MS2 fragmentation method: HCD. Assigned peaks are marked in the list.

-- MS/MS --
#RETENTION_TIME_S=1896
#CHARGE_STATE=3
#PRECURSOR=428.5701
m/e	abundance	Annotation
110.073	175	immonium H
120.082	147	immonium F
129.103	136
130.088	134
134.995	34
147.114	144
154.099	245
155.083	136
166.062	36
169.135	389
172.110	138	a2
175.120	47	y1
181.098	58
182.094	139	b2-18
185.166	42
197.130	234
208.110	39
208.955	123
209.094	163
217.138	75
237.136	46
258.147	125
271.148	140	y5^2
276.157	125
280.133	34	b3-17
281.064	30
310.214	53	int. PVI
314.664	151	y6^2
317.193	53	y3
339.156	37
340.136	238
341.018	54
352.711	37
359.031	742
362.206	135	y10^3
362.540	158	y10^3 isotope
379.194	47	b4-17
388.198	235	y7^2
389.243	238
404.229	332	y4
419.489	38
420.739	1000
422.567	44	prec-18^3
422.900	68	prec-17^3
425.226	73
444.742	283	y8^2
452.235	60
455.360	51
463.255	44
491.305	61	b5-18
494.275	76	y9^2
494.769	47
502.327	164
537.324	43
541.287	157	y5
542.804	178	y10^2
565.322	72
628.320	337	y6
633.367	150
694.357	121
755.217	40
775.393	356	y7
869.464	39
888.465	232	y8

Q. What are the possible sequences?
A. QAPVIFSHSAAR - 0.99